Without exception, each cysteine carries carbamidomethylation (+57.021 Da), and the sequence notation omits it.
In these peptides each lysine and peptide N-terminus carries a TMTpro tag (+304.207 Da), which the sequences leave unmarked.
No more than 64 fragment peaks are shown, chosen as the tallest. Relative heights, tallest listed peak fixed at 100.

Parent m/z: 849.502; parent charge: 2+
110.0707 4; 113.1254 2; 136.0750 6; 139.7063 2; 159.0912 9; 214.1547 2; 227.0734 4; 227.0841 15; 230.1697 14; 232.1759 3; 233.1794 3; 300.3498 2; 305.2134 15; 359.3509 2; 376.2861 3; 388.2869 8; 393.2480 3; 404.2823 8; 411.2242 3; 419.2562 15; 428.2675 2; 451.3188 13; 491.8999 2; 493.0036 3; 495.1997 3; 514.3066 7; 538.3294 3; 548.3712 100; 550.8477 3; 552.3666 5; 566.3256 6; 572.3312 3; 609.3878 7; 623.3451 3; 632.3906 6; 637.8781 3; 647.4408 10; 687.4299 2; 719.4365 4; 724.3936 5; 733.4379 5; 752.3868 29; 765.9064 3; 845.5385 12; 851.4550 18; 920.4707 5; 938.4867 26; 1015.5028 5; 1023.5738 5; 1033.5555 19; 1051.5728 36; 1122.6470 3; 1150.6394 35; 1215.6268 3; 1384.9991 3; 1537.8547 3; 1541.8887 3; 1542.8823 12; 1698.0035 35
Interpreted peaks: 451.3188 -> y1 +K; 548.3712 -> y2 +P; 647.4408 -> y3 +V; 419.2562 -> b1 +N; 566.3256 -> b2 +F; 623.3451 -> b3 +G; 752.3868 -> b4 +E; 851.4550 -> b5 +V; 938.4867 -> b6 +S; 1051.5728 -> b7 +L; 1150.6394 -> b8 +V; 920.4707 -> b6-H2O; 1033.5555 -> b7-H2O; 724.3936 -> a4; 1023.5738 -> a7; 1122.6470 -> a8; 1698.0035 -> precursor; 305.2134 -> whole tag
Interpretation: NFGEVSLVPK [probable]
Mods: only the fixed ones; Calculated mass: 1697.0009 Da; Explained intensity: 66%; Backbone bonds with an ion: 9 of 9; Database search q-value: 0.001; Neutral mass: 1696.989 Da

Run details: The digest was prepared with trypsin. Spectrometer: Orbitrap Exploris 480. Peaks come from MaxQuant's processed lists, in which most multiply charged fragments are given as 1+.